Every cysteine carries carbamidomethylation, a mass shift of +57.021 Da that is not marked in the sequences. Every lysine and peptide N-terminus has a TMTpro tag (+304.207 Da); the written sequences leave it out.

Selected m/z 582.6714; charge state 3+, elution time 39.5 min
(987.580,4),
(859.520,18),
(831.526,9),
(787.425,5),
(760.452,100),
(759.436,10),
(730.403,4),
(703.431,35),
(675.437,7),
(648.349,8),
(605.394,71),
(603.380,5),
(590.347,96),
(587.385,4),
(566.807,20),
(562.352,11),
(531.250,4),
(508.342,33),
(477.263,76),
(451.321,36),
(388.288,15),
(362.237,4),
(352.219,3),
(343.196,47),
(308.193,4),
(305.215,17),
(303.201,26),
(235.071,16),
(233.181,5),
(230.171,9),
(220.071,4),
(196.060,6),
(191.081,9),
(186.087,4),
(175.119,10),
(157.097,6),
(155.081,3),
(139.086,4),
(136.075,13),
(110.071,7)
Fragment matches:
451.321	y_1 +K
508.342	y_2 +G
605.394	y_3 +P
303.201	y_3++
759.436	y_5 +GN[Ammonia-loss]
362.237	b_1 +G
477.263	b_2 +D
590.347	b_3 +I
703.431	b_4 +I
760.452	b_5 +G
859.520	b_6 +V
987.580	b_7 +Q
587.385	y_3-H2O
343.196	y_4-NH3++
562.352	a_3
675.437	a_4
831.526	a_6
155.081	PG internal
157.097	GV internal
186.087	QG internal
305.215	tag ion
Possible peptides: {"GDIIGVQGN[Ammonia-loss]PGK": "70%"}
Observed mass: 1744.992 Da

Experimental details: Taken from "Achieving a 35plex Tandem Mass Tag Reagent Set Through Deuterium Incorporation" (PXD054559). Sample from Homo sapiens. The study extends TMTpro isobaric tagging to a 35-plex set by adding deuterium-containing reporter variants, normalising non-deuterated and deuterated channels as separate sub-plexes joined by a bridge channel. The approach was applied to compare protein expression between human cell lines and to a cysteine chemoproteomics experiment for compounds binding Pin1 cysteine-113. Experimental condition: material: cells. For digestion, trypsin was used. Which fragmentation method? HCD.